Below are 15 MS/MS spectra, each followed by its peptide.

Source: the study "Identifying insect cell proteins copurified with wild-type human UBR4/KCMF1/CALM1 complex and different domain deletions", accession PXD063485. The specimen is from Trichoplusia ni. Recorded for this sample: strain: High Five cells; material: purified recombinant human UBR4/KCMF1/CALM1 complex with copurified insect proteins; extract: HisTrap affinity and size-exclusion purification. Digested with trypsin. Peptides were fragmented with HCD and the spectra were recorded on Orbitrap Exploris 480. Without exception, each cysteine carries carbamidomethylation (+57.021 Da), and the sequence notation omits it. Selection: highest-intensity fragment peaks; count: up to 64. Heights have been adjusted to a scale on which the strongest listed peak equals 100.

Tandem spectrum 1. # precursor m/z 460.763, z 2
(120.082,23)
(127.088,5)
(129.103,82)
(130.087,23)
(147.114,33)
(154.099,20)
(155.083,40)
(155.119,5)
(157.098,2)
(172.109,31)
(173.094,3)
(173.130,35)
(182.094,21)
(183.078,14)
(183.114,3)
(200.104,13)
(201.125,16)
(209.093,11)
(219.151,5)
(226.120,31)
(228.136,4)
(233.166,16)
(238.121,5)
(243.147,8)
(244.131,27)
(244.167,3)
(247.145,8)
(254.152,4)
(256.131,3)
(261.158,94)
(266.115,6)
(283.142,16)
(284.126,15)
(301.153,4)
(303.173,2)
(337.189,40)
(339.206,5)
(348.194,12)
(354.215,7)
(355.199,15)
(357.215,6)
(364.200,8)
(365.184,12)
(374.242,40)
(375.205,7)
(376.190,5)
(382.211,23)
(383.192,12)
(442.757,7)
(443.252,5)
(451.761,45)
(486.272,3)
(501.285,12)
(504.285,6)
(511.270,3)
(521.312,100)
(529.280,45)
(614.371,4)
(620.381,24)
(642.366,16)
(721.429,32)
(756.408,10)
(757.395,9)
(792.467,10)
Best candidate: QATVFLNK (prob. 0.99)
Labelled peaks: 120.082 -> immonium F, 129.103 -> y1-H2O, 130.087 -> y1-NH3, 147.114 -> y1, 155.083 -> int AT-H2O, 172.109 -> a2, 173.094 -> int AT, 173.130 -> int TV-CO, 182.094 -> b2-H2O, 183.078 -> b2-NH3, 183.114 -> int TV-H2O, 200.104 -> b2, 201.125 -> int TV, 219.151 -> int VF-CO, 228.136 -> int LN, 243.147 -> y2-H2O, 244.131 -> y2-NH3, 247.145 -> int VF, 261.158 -> y2, 283.142 -> b3-H2O, 284.126 -> b3-NH3, 301.153 -> b3, 348.194 -> int TVF, 357.215 -> y3-NH3, 374.242 -> y3, 375.205 -> int FLN, 382.211 -> b4-H2O, 383.192 -> b4-NH3, 451.761 -> precursor-H2O²⁺, 504.285 -> y4-NH3, 521.312 -> y4, 529.280 -> b5-H2O, 620.381 -> y5, 642.366 -> b6-H2O, 721.429 -> y6, 756.408 -> b7-H2O, 757.395 -> b7-NH3, 792.467 -> y7

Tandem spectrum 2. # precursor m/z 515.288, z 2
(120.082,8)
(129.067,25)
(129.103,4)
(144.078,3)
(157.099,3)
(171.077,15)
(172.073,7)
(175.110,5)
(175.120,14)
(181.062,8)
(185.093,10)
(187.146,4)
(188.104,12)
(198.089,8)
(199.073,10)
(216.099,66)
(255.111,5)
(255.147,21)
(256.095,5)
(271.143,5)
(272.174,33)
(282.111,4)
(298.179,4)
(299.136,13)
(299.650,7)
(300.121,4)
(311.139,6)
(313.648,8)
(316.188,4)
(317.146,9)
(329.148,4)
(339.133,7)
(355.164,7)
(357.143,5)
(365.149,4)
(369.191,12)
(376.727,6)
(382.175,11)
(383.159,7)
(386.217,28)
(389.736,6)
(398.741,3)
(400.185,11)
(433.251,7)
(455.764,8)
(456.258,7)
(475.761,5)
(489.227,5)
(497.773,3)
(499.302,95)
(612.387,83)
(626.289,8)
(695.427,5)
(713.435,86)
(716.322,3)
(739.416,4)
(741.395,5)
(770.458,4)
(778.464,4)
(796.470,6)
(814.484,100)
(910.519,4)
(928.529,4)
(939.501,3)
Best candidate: TNTTILNPR (prob. 0.99)
Labelled peaks: 175.120 -> y1, 188.104 -> a2, 198.089 -> b2-H2O, 199.073 -> b2-NH3, 216.099 -> b2, 255.147 -> y2-NH3, 272.174 -> y2, 298.179 -> int TTI-H2O, 299.136 -> b3-H2O, 300.121 -> b3-NH3, 316.188 -> int TTI, 317.146 -> b3, 369.191 -> y3-NH3, 386.217 -> y3, 398.741 -> y7-H2O²⁺, 400.185 -> b4-H2O, 455.764 -> y8-H2O²⁺, 456.258 -> y8-NH3²⁺, 499.302 -> y4, 612.387 -> y5, 695.427 -> y6-H2O, 713.435 -> y6, 796.470 -> y7-H2O, 814.484 -> y7, 910.519 -> y8-H2O, 928.529 -> y8

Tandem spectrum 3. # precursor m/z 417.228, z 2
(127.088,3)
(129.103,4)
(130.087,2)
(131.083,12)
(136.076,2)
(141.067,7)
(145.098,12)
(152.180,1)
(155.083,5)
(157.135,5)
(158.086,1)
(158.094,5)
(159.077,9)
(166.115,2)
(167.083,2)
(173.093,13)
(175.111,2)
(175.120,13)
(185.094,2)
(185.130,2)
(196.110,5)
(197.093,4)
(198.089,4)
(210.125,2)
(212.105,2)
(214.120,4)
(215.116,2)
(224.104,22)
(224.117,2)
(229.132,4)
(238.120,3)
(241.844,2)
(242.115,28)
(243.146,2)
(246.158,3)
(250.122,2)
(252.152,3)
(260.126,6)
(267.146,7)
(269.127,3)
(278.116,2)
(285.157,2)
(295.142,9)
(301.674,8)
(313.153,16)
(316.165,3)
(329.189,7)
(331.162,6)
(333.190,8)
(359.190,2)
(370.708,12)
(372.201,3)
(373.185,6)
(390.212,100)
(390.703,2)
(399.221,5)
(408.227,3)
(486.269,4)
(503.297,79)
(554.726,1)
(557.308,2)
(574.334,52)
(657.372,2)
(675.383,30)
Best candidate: GTTAIGSAR (prob. 0.99)
Labelled peaks: 131.083 -> a2, 141.067 -> b2-H2O, 145.098 -> int TA-CO, 155.083 -> int TA-H2O, 157.135 -> int AI-CO, 158.094 -> y1-NH3, 159.077 -> b2, 173.093 -> int TA, 175.120 -> y1, 185.130 -> int AI, 229.132 -> y2-NH3, 242.115 -> b3-H2O, 243.146 -> y5-H2O²⁺, 246.158 -> y2, 252.152 -> y5²⁺, 260.126 -> b3, 313.153 -> b4-H2O, 316.165 -> y3-NH3, 329.189 -> y7-H2O²⁺, 331.162 -> b4, 333.190 -> y3, 372.201 -> y4-H2O, 373.185 -> y4-NH3, 390.212 -> y4, 408.227 -> precursor-H2O²⁺, 486.269 -> y5-NH3, 503.297 -> y5, 557.308 -> y6-NH3, 574.334 -> y6, 657.372 -> y7-H2O, 675.383 -> y7

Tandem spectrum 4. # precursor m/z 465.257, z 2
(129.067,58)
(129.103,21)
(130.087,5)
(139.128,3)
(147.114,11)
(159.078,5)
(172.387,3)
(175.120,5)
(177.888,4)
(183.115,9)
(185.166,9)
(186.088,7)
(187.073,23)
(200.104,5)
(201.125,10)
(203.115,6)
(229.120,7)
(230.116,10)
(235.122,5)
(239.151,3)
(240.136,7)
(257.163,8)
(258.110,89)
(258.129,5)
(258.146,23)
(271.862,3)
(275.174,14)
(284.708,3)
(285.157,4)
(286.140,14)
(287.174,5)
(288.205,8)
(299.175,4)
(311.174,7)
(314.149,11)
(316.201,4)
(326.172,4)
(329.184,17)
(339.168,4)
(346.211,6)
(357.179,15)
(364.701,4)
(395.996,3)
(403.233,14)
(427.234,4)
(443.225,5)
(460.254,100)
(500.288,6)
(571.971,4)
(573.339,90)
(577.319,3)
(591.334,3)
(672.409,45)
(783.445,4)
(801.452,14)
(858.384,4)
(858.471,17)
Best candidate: AGEVIGGAQK (prob. 0.99)
Labelled peaks: 129.067 -> b2, 129.103 -> y1-H2O, 130.087 -> y1-NH3, 147.114 -> y1, 159.078 -> int GE-CO, 186.088 -> int GGA, 187.073 -> int GE, 200.104 -> int AQ, 201.125 -> int EV-CO, 229.120 -> int EV, 230.116 -> a3, 257.163 -> y2-H2O, 258.110 -> b3, 258.146 -> y2-NH3, 275.174 -> y2, 286.140 -> int GEV, 287.174 -> y6²⁺, 299.175 -> int IGGA, 314.149 -> int GGAQ, 329.184 -> y3-NH3, 339.168 -> b4-H2O, 346.211 -> y3, 357.179 -> b4, 403.233 -> y4, 443.225 -> y5-NH3, 460.254 -> y5, 573.339 -> y6, 672.409 -> y7, 783.445 -> y8-H2O, 801.452 -> y8, 858.471 -> y9

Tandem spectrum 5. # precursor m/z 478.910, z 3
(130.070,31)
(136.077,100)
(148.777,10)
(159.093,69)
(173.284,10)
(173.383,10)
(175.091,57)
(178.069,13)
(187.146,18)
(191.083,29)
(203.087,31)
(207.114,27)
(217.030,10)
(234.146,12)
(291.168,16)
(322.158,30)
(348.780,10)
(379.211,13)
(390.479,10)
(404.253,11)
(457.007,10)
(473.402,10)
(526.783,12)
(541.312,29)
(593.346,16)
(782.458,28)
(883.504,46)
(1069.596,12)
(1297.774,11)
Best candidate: MAYWTIQHIGSK (prob. 0.99)
Labelled peaks: 136.077 -> immonium Y, 159.093 -> immonium W, 175.091 -> a2, 203.087 -> b2, 234.146 -> y2, 291.168 -> y3, 379.211 -> int IQH, 404.253 -> y4, 526.783 -> y9-NH3²⁺, 541.312 -> y5, 782.458 -> y7, 883.504 -> y8

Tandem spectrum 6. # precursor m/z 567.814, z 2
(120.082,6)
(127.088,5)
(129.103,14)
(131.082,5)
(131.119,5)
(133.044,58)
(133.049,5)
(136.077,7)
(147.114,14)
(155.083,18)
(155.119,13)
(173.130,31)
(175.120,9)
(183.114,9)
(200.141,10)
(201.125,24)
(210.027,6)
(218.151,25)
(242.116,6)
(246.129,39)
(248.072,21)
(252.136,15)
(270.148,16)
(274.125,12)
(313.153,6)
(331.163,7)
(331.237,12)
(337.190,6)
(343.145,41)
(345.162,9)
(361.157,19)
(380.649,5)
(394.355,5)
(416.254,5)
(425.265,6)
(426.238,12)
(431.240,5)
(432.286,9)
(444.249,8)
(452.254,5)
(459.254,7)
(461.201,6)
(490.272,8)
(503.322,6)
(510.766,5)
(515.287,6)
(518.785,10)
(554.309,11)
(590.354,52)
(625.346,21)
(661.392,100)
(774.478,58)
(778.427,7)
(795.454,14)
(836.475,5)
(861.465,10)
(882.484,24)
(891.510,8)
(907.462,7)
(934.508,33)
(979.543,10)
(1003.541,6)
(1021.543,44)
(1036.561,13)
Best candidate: LSCLASATLAK (prob. 0.99)
Labelled peaks: 129.103 -> y1-H2O, 133.044 -> immonium C(cam), 147.114 -> y1, 173.130 -> a2, 183.114 -> b2-H2O, 200.141 -> y2-H2O, 201.125 -> b2, 218.151 -> y2, 246.129 -> int CL-CO, 248.072 -> int SC, 274.125 -> int CL, 331.163 -> int ASAT, 331.237 -> y3, 343.145 -> b3-H2O, 345.162 -> int CLA, 361.157 -> b3, 432.286 -> y4, 503.322 -> y5, 590.354 -> y6, 661.392 -> y7, 774.478 -> y8, 934.508 -> y9, 1003.541 -> y10-H2O, 1021.543 -> y10

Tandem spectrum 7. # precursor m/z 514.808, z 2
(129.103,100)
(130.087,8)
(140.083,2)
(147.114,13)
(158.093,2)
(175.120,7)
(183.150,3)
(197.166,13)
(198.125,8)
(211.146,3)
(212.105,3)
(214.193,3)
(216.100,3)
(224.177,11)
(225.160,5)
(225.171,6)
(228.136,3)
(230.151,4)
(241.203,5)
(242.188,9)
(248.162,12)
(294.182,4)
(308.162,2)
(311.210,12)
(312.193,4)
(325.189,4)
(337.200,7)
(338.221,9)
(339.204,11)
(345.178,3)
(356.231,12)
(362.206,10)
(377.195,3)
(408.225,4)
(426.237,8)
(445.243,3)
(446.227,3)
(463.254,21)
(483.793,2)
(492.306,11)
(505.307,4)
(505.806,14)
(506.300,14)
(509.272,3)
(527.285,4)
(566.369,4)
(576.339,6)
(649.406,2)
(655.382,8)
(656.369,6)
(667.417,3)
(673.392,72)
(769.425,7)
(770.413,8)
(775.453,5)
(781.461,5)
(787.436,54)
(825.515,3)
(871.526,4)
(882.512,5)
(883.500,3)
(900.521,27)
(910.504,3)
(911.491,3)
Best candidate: KLNPLTNTK (prob. 0.99)
Labelled peaks: 129.103 -> y1-H2O, 130.087 -> y1-NH3, 147.114 -> y1, 183.150 -> int PL-CO, 211.146 -> int PL, 212.105 -> int NP, 214.193 -> a2, 216.100 -> int TN, 224.177 -> b2-H2O, 225.160 -> b2-NH3, 228.136 -> int LN, 230.151 -> y2-H2O, 242.188 -> b2, 248.162 -> y2, 294.182 -> int PLT-H2O, 312.193 -> int PLT, 325.189 -> int LNP, 337.200 -> y6²⁺, 338.221 -> b3-H2O, 339.204 -> b3-NH3, 345.178 -> y3-NH3, 356.231 -> b3, 362.206 -> y3, 426.237 -> int NPLT, 445.243 -> y4-H2O, 446.227 -> y4-NH3, 463.254 -> y4, 505.806 -> precursor-H2O²⁺, 506.300 -> precursor-NH3²⁺, 527.285 -> int PLTNT, 566.369 -> b5, 576.339 -> y5, 649.406 -> b6-H2O, 655.382 -> y6-H2O, 656.369 -> y6-NH3, 667.417 -> b6, 673.392 -> y6, 769.425 -> y7-H2O, 770.413 -> y7-NH3, 781.461 -> b7, 787.436 -> y7, 882.512 -> b8, 883.500 -> y8-NH3, 900.521 -> y8

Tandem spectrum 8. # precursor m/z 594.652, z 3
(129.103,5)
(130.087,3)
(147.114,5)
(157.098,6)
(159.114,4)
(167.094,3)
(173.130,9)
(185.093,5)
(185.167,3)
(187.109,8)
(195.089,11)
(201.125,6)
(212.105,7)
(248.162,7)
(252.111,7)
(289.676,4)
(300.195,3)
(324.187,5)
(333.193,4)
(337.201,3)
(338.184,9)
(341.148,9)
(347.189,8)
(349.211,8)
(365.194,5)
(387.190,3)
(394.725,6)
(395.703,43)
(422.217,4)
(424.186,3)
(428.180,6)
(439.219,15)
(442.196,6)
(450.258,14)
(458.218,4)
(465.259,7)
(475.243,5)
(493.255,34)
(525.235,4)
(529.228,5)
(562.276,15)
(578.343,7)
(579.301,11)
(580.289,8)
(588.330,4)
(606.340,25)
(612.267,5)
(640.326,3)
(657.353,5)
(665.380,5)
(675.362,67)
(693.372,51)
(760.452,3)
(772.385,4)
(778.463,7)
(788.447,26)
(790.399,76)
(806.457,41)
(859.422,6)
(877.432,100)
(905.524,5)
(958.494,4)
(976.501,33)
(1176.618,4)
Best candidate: GHGLGAISLVSPNETTTK (prob. 0.99)
Labelled peaks: 129.103 -> y1-H2O, 130.087 -> y1-NH3, 147.114 -> y1, 157.098 -> int SP-CO, 159.114 -> int VS-CO, 167.094 -> a2, 173.130 -> int IS-CO, 185.093 -> int SP, 187.109 -> int VS, 195.089 -> b2, 201.125 -> int IS, 212.105 -> int PN, 248.162 -> y2, 252.111 -> b3, 300.195 -> int SLV, 337.201 -> a4, 338.184 -> b8-H2O²⁺, 341.148 -> int PNE, 347.189 -> b8²⁺, 349.211 -> y3, 365.194 -> b4, 387.190 -> y7-NH3²⁺, 394.725 -> b9-H2O²⁺, 395.703 -> y7²⁺, 422.217 -> b5, 428.180 -> int SPNE, 439.219 -> y8²⁺, 442.196 -> int PNET, 450.258 -> y4, 465.259 -> a6, 475.243 -> b6-H2O, 493.255 -> b6, 562.276 -> y5-NH3, 578.343 -> a7, 579.301 -> y5, 588.330 -> b7-H2O, 606.340 -> b7, 665.380 -> a8, 675.362 -> b8-H2O, 693.372 -> b8, 772.385 -> y7-H2O, 778.463 -> a9, 788.447 -> b9-H2O, 790.399 -> y7, 806.457 -> b9, 859.422 -> y8-H2O, 877.432 -> y8, 905.524 -> b10, 958.494 -> y9-H2O, 976.501 -> y9, 1176.618 -> y11

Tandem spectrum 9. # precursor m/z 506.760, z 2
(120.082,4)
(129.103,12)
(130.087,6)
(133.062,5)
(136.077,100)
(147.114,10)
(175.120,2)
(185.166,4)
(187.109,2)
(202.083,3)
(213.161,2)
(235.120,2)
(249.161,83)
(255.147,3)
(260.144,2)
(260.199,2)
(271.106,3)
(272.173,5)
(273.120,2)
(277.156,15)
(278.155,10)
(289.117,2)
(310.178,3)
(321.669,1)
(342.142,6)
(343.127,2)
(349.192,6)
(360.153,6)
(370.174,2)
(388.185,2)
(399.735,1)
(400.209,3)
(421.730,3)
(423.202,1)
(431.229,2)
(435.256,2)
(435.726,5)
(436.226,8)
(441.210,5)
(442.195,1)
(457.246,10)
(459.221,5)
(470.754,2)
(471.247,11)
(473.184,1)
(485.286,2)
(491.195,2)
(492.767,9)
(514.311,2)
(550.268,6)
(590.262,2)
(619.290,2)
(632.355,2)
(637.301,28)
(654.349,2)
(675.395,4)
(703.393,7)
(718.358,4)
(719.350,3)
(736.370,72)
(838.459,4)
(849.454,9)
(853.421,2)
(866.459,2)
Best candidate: YIVSNSAMK (prob. 0.99)
Labelled peaks: 129.103 -> y1-H2O, 130.087 -> y1-NH3, 136.077 -> immonium Y, 147.114 -> y1, 185.166 -> int IV-CO, 187.109 -> int VS, 202.083 -> int SN, 213.161 -> int IV, 249.161 -> a2, 260.144 -> y2-H2O, 271.106 -> int SNS-H2O, 273.120 -> int NSA, 277.156 -> b2, 278.155 -> y2, 289.117 -> int SNS, 349.192 -> y3, 360.153 -> int SNSA, 388.185 -> int VSNS, 436.226 -> y4, 550.268 -> y5, 619.290 -> y6-H2O, 637.301 -> y6, 718.358 -> y7-H2O, 719.350 -> y7-NH3, 736.370 -> y7, 849.454 -> y8

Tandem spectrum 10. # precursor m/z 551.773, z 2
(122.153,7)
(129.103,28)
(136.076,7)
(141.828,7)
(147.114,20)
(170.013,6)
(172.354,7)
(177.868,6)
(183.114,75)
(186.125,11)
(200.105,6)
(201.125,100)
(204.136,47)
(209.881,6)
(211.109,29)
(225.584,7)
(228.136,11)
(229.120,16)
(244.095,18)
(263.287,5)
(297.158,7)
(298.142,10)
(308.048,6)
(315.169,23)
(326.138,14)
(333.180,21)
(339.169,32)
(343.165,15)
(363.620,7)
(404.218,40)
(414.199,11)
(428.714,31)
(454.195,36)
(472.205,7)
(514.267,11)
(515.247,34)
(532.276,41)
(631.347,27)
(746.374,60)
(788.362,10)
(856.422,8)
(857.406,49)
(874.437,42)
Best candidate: EVQDVQAEGK (prob. 0.99)
Labelled peaks: 129.103 -> y1-H2O, 147.114 -> y1, 186.125 -> y2-H2O, 200.105 -> int QA, 201.125 -> a2, 204.136 -> y2, 211.109 -> b2-H2O, 228.136 -> int VQ, 229.120 -> b2, 244.095 -> int QD, 315.169 -> y3-H2O, 333.180 -> y3, 339.169 -> b3-H2O, 343.165 -> int VQD, 404.218 -> y4, 414.199 -> int DVQA, 428.714 -> y8-H2O²⁺, 454.195 -> b4-H2O, 472.205 -> b4, 514.267 -> y5-H2O, 515.247 -> y5-NH3, 532.276 -> y5, 631.347 -> y6, 746.374 -> y7, 856.422 -> y8-H2O, 857.406 -> y8-NH3, 874.437 -> y8

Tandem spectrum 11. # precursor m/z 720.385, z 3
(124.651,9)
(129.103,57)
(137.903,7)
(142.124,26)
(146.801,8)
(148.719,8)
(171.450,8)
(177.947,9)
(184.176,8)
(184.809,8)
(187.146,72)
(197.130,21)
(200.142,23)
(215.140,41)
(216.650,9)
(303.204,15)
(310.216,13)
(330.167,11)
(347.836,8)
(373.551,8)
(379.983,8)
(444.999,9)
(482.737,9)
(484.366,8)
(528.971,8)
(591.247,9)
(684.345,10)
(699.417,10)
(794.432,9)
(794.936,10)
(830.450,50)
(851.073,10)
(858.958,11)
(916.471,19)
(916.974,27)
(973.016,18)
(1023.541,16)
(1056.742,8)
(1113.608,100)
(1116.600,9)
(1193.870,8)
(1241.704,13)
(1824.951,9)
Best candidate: ITIDEAGFAKPSVPMEAVGVK (prob. 0.90)
Labelled peaks: 129.103 -> y1-H2O, 187.146 -> a2, 197.130 -> b2-H2O, 200.142 -> int AK, 215.140 -> b2, 303.204 -> y3, 310.216 -> b3-H2O, 330.167 -> int TID, 794.432 -> y16²⁺, 794.936 -> y16²⁺ M+1, 830.450 -> y8, 858.958 -> y17²⁺, 916.471 -> y18²⁺, 916.974 -> y18²⁺ M+1, 973.016 -> y19²⁺, 1023.541 -> y20²⁺, 1113.608 -> y11, 1241.704 -> y12

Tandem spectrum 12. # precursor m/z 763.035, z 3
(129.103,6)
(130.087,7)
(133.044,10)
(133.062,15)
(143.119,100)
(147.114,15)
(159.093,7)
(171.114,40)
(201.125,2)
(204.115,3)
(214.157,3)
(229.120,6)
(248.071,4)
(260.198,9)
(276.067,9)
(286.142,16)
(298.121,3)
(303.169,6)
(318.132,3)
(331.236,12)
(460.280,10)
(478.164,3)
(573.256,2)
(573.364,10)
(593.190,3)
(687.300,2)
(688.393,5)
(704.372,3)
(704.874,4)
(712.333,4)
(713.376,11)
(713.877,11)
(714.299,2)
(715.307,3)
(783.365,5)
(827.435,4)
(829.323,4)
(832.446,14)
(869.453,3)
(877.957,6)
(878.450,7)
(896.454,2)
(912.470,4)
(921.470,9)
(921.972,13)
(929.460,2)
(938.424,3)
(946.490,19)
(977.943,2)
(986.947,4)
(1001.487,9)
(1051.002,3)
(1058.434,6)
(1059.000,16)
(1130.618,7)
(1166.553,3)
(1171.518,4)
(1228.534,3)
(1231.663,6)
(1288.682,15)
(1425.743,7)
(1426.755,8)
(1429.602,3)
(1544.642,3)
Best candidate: GLDCSTEVHGTALNGSDIEAIK (prob. 0.99)
Labelled peaks: 129.103 -> y1-H2O, 130.087 -> y1-NH3, 133.044 -> immonium C(cam), 143.119 -> a2, 147.114 -> y1, 171.114 -> b2, 201.125 -> int LD-CO, 229.120 -> int LD, 248.071 -> int CS, 260.198 -> y2, 276.067 -> int DC, 286.142 -> b3, 318.132 -> int STE, 331.236 -> y3, 460.280 -> y4, 478.164 -> int CSTE, 573.364 -> y5, 688.393 -> y6, 704.372 -> y14-H2O²⁺, 704.874 -> y14-H2O²⁺ M+1, 713.376 -> y14²⁺, 713.877 -> y14²⁺ M+1, 827.435 -> y16²⁺, 832.446 -> y8, 877.957 -> y17²⁺, 912.470 -> y18-H2O²⁺, 921.470 -> y18²⁺, 921.972 -> y18²⁺ M+1, 929.460 -> y9-NH3, 946.490 -> y9, 1001.487 -> y19²⁺, 1059.000 -> y20²⁺, 1130.618 -> y11, 1228.534 -> b12, 1231.663 -> y12, 1288.682 -> y13, 1425.743 -> y14, 1426.755 -> y14 M+1

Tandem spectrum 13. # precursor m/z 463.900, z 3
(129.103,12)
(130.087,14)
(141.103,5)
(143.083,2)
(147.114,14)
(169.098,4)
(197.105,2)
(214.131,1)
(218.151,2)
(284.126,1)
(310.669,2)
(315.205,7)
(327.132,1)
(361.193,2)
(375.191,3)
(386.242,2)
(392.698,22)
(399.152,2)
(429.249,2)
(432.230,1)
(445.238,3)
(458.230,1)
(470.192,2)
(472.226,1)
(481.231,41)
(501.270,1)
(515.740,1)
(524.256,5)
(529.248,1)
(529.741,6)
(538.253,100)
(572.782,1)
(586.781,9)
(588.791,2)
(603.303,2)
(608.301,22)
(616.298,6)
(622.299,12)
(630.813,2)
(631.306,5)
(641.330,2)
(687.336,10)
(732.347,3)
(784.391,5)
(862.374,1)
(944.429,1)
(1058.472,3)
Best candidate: GRYSREPDNPAK (prob. 0.99)
Labelled peaks: 129.103 -> y1-H2O, 130.087 -> y1-NH3, 141.103 -> int PA-CO, 147.114 -> y1, 169.098 -> int PA, 197.105 -> b2-NH3, 214.131 -> b2, 218.151 -> y2, 310.669 -> b5²⁺, 315.205 -> y3, 327.132 -> int PDN, 375.191 -> b6²⁺, 429.249 -> y4, 458.230 -> precursor-NH3³⁺, 472.226 -> b8-H2O²⁺, 481.231 -> b8²⁺, 529.248 -> b9-H2O²⁺, 529.741 -> b9-NH3²⁺, 538.253 -> b9²⁺, 586.781 -> b10²⁺, 588.791 -> y10²⁺, 603.303 -> b5-NH3, 622.299 -> b11²⁺, 641.330 -> y6, 732.347 -> b6-NH3, 944.429 -> b8-NH3, 1058.472 -> b9-NH3

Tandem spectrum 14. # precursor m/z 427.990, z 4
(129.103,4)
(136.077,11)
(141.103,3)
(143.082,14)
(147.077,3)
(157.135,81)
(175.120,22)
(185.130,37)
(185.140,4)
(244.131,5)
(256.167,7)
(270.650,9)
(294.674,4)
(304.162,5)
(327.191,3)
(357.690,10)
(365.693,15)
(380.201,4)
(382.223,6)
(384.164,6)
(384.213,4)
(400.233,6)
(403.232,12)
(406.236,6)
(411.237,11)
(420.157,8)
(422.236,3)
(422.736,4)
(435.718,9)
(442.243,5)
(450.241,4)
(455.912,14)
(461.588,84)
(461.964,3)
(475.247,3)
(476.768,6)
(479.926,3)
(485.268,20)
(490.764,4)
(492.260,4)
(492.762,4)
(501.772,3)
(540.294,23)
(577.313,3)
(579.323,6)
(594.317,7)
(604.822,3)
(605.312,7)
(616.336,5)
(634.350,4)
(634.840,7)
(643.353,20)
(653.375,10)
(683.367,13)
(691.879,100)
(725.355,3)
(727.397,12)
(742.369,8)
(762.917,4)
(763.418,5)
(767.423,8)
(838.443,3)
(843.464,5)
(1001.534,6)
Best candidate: ALAAPQRPHNLHVER (prob. 0.99)
Labelled peaks: 143.082 -> int AA, 157.135 -> a2, 175.120 -> y1, 185.130 -> b2, 256.167 -> b3, 270.650 -> y4²⁺, 304.162 -> y2, 327.191 -> y5²⁺, 382.223 -> int PQR, 384.213 -> y6²⁺, 403.232 -> y3, 461.588 -> y11³⁺, 485.268 -> y12³⁺, 492.762 -> y8-NH3²⁺, 540.294 -> y4, 579.323 -> y9²⁺, 616.336 -> int PQRPH, 634.350 -> y10-H2O²⁺, 634.840 -> y10-NH3²⁺, 643.353 -> y10²⁺, 653.375 -> y5, 683.367 -> y11-NH3²⁺, 691.879 -> y11²⁺, 727.397 -> y12²⁺, 762.917 -> y13²⁺, 763.418 -> y13²⁺ M+1, 767.423 -> y6, 1001.534 -> y8

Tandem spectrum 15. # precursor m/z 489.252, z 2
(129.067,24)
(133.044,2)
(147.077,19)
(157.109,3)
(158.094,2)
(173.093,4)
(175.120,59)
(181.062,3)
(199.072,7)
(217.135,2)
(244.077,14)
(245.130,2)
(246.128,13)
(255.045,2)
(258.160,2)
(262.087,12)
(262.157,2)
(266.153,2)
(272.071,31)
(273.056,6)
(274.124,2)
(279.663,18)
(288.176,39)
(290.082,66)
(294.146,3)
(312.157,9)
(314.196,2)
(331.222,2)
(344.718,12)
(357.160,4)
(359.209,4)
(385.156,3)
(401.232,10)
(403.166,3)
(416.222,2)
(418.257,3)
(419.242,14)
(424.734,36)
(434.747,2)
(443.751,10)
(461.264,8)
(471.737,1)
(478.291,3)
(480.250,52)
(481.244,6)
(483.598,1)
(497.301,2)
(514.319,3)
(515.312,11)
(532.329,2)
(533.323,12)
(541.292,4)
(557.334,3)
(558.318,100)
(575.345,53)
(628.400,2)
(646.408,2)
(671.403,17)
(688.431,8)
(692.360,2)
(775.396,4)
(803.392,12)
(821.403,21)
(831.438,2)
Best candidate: ECIPFRR (prob. 0.99)
Labelled peaks: 133.044 -> immonium C(cam), 157.109 -> y1-H2O, 158.094 -> y1-NH3, 175.120 -> y1, 217.135 -> int PF-CO, 245.130 -> int PF, 246.128 -> int CI-CO, 262.087 -> a2, 272.071 -> b2-H2O, 274.124 -> int CI, 279.663 -> y4-NH3²⁺, 288.176 -> y4²⁺, 290.082 -> b2, 314.196 -> y2-NH3, 331.222 -> y2, 344.718 -> y5²⁺, 385.156 -> b3-H2O, 401.232 -> int PFR, 403.166 -> b3, 416.222 -> y6-NH3²⁺, 424.734 -> y6²⁺, 461.264 -> y3-NH3, 478.291 -> y3, 480.250 -> precursor-H2O²⁺, 514.319 -> int IPFR, 557.334 -> y4-H2O, 558.318 -> y4-NH3, 575.345 -> y4, 671.403 -> y5-NH3, 688.431 -> y5, 775.396 -> a6, 803.392 -> b6, 831.438 -> y6-NH3